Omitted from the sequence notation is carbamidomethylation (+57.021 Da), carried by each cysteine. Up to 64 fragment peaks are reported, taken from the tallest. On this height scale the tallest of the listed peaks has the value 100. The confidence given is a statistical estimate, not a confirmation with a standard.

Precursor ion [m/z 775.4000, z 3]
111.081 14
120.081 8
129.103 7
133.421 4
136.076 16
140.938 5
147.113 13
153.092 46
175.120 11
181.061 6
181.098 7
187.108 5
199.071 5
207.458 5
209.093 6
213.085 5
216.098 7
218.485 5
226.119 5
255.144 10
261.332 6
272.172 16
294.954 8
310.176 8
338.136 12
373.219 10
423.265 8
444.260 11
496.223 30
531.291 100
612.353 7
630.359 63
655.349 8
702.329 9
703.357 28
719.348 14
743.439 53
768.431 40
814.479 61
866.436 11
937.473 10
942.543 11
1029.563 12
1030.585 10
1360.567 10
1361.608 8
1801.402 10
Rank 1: PPWDKELAAGTESQALVSATPR (0.99)
Modifications: none; Chemical formula: C102H162N28O34; Calculated monoisotopic mass: 2323.1808 Da; Matched intensity: 56%; Bonds covered: 13 of 21; Taxon: Homo sapiens; Residues whose order the peaks leave open: P1-D4, K5-L7, A9-E12
Peaks accounted for:
y1	175.12
VS internal	187.11
SQ internal	216.10
y2-NH3	255.14
y2	272.17
y3	373.22
y4	444.26
b4	496.22
y5	531.29
y6-H2O	612.35
y6	630.36
y7	743.44
y8	814.48
b7	866.44
b8	937.47
y9	942.54
y10	1029.56

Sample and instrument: The sample analysed here came from Homo sapiens. Peptides were fragmented with HCD.